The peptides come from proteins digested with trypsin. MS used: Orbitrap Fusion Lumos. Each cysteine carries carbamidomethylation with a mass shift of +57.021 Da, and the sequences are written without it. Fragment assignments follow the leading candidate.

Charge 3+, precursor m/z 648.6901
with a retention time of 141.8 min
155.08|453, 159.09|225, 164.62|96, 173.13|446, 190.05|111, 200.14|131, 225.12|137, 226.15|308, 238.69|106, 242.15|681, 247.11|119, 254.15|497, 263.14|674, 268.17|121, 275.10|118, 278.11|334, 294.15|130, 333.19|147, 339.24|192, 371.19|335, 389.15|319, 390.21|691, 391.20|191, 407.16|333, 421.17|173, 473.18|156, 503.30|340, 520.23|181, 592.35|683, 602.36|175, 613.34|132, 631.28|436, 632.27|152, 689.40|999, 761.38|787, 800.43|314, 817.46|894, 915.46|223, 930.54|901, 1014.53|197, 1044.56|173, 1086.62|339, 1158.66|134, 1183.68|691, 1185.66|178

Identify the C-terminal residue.
Lysine, symbol K.

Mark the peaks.
155.08 [PG internal], 159.09 [imm W], 225.12 [b(2)-NH3+], 242.15 [b(2)+], 254.15 [PGV internal], 268.17 [IPG internal], 278.11 [YN internal], 333.19 [y(2)+], 371.19 [b(3)+], 389.15 [EYN-H2O internal], 390.21 [y(3)+], 391.20 [YNI internal], 407.16 [EYN internal], 421.17 [QEY internal], 503.30 [y(4)+], 592.35 [y(11)++], 602.36 [y(5)+], 631.28 [b(5)-NH3+], 689.40 [y(6)+], 761.38 [b(6)+], 800.43 [y(7)-NH3+], 817.46 [y(7)+], 915.46 [b(8)+], 930.54 [y(8)+], 1014.53 [b(9)+], 1086.62 [y(10)+], 1183.68 [y(11)+]

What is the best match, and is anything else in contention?
LQEYNIPGVIQSVIGWK, probability 99%

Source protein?
Phosphatidate cytidylyltransferase 2 (CDS2, O95674), residues 312 to 328.